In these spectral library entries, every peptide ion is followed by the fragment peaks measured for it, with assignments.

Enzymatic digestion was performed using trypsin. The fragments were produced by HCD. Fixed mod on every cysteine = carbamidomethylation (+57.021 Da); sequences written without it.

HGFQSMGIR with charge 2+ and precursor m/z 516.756
	pico 110.071 intens. 100 [Imm-H]
	pico 112.050 intens. 5
	pico 113.071 intens. 6
	pico 120.080 intens. 28 [Imm-F]
	pico 125.201 intens. 4
	pico 129.066 intens. 11
	pico 129.102 intens. 72
	pico 130.086 intens. 13
	pico 136.075 intens. 23
	pico 146.274 intens. 4
	pico 147.113 intens. 19
	pico 157.098 intens. 6
	pico 158.092 intens. 12 [y1-NH3+]
	pico 167.092 intens. 11 [a2+]
	pico 175.119 intens. 25 [y1+]
	pico 185.092 intens. 9
	pico 186.087 intens. 5
	pico 186.121 intens. 6
	pico 189.725 intens. 6
	pico 195.088 intens. 27 [b2+]
	pico 201.123 intens. 12
	pico 215.138 intens. 11
	pico 217.099 intens. 7
	pico 226.122 intens. 5
	pico 226.155 intens. 6
	pico 240.137 intens. 5
	pico 257.125 intens. 14
	pico 260.198 intens. 8
	pico 262.140 intens. 9
	pico 320.175 intens. 5
	pico 324.146 intens. 13 [b3-H2O+]
	pico 371.153 intens. 9
	pico 385.732 intens. 6
	pico 430.229 intens. 6
	pico 476.240 intens. 6
	pico 488.274 intens. 6
	pico 499.260 intens. 6
	pico 508.246 intens. 6 [parent-NH3++]
	pico 555.729 intens. 5
	pico 563.296 intens. 7 [y5+]
	pico 599.375 intens. 5
	pico 641.841 intens. 5
	pico 688.388 intens. 5
	pico 691.357 intens. 9 [y6+]
	pico 713.430 intens. 7
	pico 734.415 intens. 5
	pico 770.451 intens. 13
	pico 775.425 intens. 11
	pico 821.346 intens. 9
	pico 838.425 intens. 15 [y7+]
	pico 895.439 intens. 48 [y8+]
Certainty: very high, 99%

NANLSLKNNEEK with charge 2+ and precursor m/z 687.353
	pico 147.113 intens. 40 [y1+]
	pico 158.092 intens. 62 [a2+]
	pico 162.364 intens. 19
	pico 186.088 intens. 100 [b2+]
	pico 276.154 intens. 27 [y2+]
	pico 283.102 intens. 21 [b3-NH3+]
	pico 300.131 intens. 48 [b3+]
	pico 315.165 intens. 21 [NLS internal]
	pico 356.073 intens. 28
	pico 357.067 intens. 41
	pico 360.025 intens. 26
	pico 361.024 intens. 41
	pico 413.214 intens. 24 [b4+]
	pico 423.142 intens. 27
	pico 432.082 intens. 25
	pico 444.247 intens. 24
	pico 487.644 intens. 54
	pico 572.335 intens. 22
	pico 594.807 intens. 38 [y10++]
	pico 633.283 intens. 53 [y5+]
	pico 669.358 intens. 51
	pico 678.838 intens. 29 [parent-NH3++]
	pico 761.378 intens. 33 [y6+]
	pico 961.495 intens. 75 [y8+]
	pico 1074.587 intens. 28 [y9+]
	pico 1089.899 intens. 21
	pico 1112.408 intens. 22
	pico 1197.194 intens. 33
Certainty: very high, 99%

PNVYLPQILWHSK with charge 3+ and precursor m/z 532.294
	pico 159.092 intens. 44 [Imm-W]
	pico 212.103 intens. 66 [b2+]
	pico 311.170 intens. 100 [b3+]
	pico 320.942 intens. 52
	pico 351.179 intens. 46
	pico 371.203 intens. 76 [y3+]
	pico 456.752 intens. 48
	pico 474.235 intens. 52 [b4+]
	pico 557.275 intens. 47 [y4+]
	pico 570.480 intens. 46
	pico 587.324 intens. 54 [b5+]
	pico 670.380 intens. 48 [y5+]
	pico 678.182 intens. 41
	pico 1629.120 intens. 52
Certainty: very high, 99%

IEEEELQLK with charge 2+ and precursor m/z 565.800
	pico 120.080 intens. 50
	pico 129.102 intens. 87 [y1-H2O+]
	pico 130.087 intens. 27 [y1-NH3+]
	pico 136.076 intens. 40
	pico 147.113 intens. 37 [y1+]
	pico 166.063 intens. 10
	pico 169.133 intens. 23
	pico 175.119 intens. 14
	pico 184.072 intens. 23
	pico 197.129 intens. 13
	pico 201.124 intens. 14
	pico 202.082 intens. 18
	pico 215.139 intens. 100 [a2+]
	pico 218.151 intens. 13
	pico 230.078 intens. 25
	pico 241.082 intens. 26 [EE-H2O internal]
	pico 242.151 intens. 16 [LQ internal]
	pico 243.134 intens. 55 [b2+]
	pico 251.150 intens. 13
	pico 259.093 intens. 16 [EE internal]
	pico 260.197 intens. 25 [y2+]
	pico 270.182 intens. 10
	pico 310.178 intens. 18
	pico 370.125 intens. 20 [EEE-H2O internal]
	pico 371.230 intens. 12 [y3-NH3+]
	pico 375.235 intens. 14
	pico 377.148 intens. 11
	pico 388.135 intens. 21 [EEE internal]
	pico 388.253 intens. 20 [y3+]
	pico 460.182 intens. 17
	pico 501.221 intens. 23 [b4+]
	pico 501.338 intens. 24 [y4+]
	pico 557.620 intens. 11
	pico 586.297 intens. 10
	pico 630.387 intens. 23 [y5+]
	pico 664.333 intens. 14
	pico 672.338 intens. 12
	pico 759.423 intens. 24 [y6+]
	pico 769.345 intens. 11
	pico 787.361 intens. 30
	pico 788.391 intens. 13
	pico 870.453 intens. 21 [y7-H2O+]
	pico 888.466 intens. 96 [y7+]
	pico 900.452 intens. 14
	pico 999.512 intens. 17 [y8-H2O+]
	pico 1017.514 intens. 34 [y8+]
Certainty: very high, 99%